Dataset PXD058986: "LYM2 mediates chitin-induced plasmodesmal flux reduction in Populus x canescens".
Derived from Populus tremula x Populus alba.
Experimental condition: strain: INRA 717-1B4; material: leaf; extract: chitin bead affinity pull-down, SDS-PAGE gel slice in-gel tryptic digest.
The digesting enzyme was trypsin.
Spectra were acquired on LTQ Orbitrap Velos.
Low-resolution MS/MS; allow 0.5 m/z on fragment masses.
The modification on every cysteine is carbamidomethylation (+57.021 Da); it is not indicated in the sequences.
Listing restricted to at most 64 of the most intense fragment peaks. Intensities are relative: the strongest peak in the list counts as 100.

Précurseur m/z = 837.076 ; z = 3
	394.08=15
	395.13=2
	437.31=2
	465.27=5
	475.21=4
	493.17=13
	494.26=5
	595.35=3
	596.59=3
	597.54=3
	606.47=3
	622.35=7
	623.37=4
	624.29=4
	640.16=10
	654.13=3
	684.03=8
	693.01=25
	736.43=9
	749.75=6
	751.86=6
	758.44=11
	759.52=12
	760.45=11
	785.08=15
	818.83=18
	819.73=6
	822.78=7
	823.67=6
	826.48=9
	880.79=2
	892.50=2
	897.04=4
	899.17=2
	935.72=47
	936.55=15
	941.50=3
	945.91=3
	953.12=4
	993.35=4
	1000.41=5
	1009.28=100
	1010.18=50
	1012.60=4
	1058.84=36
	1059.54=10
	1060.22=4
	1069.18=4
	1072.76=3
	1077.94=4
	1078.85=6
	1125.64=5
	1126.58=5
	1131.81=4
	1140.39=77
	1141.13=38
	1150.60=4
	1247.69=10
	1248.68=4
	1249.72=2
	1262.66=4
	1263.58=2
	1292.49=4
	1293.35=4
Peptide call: TEYVFWDAIHPTEALNQFTAR - near certain
PTMs: none
Bonds covered: 11 of 20
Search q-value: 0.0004
Precursor neutral mass: 2508.206 Da
Order not shown by the fragments: T1-E2, T12-L15, N16-R21
Peak identities: y6 (736.43), y10 (1150.60), y11 +P (1247.69), y12²⁺ +H (693.01), y14²⁺ +AI (785.08), y16²⁺ +WD (935.72), y17²⁺ +F (1009.28), y18²⁺ +V (1058.84), y19²⁺ +Y (1140.39), b3 +TEY (394.08), b4 +V (493.17), b5 +F (640.16), b6 +W (826.48), b7 +D (941.50), b8 +A (1012.60), b9 +I (1125.64), b10 +H (1262.66), b4-H2O (475.21), b3 M+1 (395.13), y11 M+1 (1248.68), b10 M+1 (1263.58)